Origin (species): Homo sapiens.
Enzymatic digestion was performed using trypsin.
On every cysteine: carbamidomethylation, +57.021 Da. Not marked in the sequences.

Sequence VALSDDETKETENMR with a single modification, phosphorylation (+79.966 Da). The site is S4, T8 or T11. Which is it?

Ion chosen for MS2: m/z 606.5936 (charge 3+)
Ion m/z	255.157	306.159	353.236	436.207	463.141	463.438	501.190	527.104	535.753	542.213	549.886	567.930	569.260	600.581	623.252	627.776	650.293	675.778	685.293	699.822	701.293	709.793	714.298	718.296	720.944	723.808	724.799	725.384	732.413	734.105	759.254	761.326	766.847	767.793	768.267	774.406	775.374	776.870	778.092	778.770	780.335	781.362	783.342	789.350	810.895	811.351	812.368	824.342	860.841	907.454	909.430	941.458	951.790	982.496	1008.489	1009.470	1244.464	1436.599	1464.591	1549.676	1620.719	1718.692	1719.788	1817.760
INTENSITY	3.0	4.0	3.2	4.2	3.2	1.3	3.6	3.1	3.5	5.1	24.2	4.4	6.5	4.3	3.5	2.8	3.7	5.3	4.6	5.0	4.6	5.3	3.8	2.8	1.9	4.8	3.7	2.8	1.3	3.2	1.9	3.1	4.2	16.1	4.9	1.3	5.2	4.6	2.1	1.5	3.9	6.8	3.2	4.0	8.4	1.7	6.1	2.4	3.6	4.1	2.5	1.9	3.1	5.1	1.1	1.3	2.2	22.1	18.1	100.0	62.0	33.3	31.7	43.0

The site turns out to be S4: VALS[+79.9663]DDETKETENMR. Placement on S4 fits y9++ at 569.260 and y8 at 1008.489; placement on T8 does not. The ion evidence from y9++ at 569.260, y5 at 650.293 and y8 at 1008.489 matches a modified S4 and not a modification on T11.

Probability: 98%
Annotation:
306.159 y2
650.293 y5
1008.489 y8
569.260 y9++
767.793 y12++
824.342 y13++
1718.692 y14
761.326 y6-H2O
675.778 y11-NH3++
1436.599 y12-H3PO4
1549.676 y13-H3PO4
1620.719 y14-H3PO4
941.458 b9-H3PO4
535.753 b10-H3PO4++
600.581 precursor-H2O+++
1817.760 precursor
527.104 internal S[+79.9663]DDE